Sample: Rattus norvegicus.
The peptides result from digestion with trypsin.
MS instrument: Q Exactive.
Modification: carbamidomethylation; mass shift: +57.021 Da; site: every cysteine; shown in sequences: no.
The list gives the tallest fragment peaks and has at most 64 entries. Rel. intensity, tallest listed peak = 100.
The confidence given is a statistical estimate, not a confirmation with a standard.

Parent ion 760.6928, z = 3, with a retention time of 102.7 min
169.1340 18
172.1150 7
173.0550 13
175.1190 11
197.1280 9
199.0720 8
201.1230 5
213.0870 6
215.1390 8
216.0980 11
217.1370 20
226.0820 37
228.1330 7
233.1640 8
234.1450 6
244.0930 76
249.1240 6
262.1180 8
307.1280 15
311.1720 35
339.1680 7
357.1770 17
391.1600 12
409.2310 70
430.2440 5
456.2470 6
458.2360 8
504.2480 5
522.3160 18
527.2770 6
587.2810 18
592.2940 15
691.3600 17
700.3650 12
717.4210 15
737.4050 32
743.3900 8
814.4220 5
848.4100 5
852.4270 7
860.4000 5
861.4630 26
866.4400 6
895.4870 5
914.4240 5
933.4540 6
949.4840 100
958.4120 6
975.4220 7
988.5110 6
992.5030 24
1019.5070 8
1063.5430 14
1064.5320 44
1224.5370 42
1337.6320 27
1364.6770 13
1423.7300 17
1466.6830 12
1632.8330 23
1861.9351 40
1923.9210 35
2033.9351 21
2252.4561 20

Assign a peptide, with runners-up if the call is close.
ENLPVNFELCDPDSQLPHR, confident

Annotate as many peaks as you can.
169.1340 -> int(PV-CO) | 175.1190 -> y(1) | 197.1280 -> int(PV) | 213.0870 -> int(DP) | 216.0980 -> a(2) | 226.0820 -> b(2)-H2O | 228.1330 -> int(NL) | 244.0930 -> b(2) | 262.1180 -> int(NF) | 311.1720 -> int(PVN) | 339.1680 -> b(3)-H2O | 357.1770 -> b(3) | 391.1600 -> int(NFE) | 409.2310 -> y(3) | 504.2480 -> int(NFEL) | 522.3160 -> y(4) | 587.2810 -> int(PVNFE) | 700.3650 -> int(PVNFEL) | 737.4050 -> y(6) | 814.4220 -> b(7) | 852.4270 -> y(7) | 949.4840 -> y(8) | 1224.5370 -> y(10) | 1337.6320 -> y(11) | 1466.6830 -> y(12) | 1923.9210 -> y(16)
Apparently also in the isolation window: ADIGVAMGIVGSDVSK (2+), giving 234.1450 -> y(2) | 456.2470 -> b(5) | 592.2940 -> y(6) | 691.3600 -> y(7) | 861.4630 -> y(9) | 992.5030 -> y(10) | 1063.5430 -> y(11)